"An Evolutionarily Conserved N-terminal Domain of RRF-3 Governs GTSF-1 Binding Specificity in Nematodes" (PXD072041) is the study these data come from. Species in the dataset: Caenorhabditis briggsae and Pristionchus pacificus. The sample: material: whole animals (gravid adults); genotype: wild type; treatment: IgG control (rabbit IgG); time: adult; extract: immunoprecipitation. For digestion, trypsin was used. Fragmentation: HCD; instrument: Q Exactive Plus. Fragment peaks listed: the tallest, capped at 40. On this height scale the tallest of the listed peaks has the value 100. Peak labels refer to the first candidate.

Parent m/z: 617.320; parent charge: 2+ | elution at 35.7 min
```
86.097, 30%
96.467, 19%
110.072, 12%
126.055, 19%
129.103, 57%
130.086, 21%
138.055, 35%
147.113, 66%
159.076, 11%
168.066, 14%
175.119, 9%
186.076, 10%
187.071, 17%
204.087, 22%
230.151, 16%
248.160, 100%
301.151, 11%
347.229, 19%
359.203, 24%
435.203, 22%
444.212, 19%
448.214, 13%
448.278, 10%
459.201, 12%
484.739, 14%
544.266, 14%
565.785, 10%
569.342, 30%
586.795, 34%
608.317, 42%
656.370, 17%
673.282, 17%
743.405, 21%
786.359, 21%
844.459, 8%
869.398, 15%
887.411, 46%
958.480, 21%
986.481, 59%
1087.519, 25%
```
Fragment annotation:
86.097: immonium L/I
129.103: y1-H2O
130.086: y1-NH3
147.113: y1
230.151: y2-H2O
248.160: y2
347.229: y3
435.203: b7-H2O^2
444.212: b7^2
448.278: y4
484.739: b8-H2O^2
544.266: b9^2
608.317: p-H2O^2
673.282: b5
786.359: b6
869.398: b7-H2O
887.411: b7
958.480: a8
986.481: b8
1087.519: b9
Sequences that fit:
1) (+42.01)-REESEITVTK [uncertain]
Observed mass: 1232.625 Da